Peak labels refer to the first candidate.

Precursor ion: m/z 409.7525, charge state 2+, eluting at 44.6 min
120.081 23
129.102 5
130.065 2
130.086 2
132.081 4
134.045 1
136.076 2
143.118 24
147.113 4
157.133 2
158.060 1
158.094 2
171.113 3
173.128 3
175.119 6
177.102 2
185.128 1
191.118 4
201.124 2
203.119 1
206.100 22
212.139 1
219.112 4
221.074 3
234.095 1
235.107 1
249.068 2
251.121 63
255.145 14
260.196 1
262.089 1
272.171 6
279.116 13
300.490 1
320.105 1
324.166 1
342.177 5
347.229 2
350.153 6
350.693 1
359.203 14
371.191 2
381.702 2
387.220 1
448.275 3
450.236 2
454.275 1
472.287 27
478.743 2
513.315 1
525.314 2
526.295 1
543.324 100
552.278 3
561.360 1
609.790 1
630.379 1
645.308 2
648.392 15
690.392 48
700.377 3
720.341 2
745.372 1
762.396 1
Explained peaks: 147.113: y(1) +K | 260.196: y(2) +L | 347.229: y(3) +S | 448.275: y(4) +T | 561.360: y(5) +L | 648.392: y(6) +S | 171.113: b(2) +GI | 129.102: y(1)-H2O | 130.086: y(1)-NH3 | 630.379: y(6)-H2O | 143.118: a(2)
Assignment: GISLTSLK
Certainty: 90%
Could also be: -
Formula: C36H67N9O12 | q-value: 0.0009 | Residues the ladder does not order: G1-I2

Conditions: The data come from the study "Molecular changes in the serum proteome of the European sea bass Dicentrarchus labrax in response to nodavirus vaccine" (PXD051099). Species sampled: Dicentrarchus labrax. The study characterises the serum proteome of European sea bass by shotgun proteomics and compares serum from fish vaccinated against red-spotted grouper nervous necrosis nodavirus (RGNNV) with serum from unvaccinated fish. The digest was prepared with trypsin. Recorded on Orbitrap Exploris 480.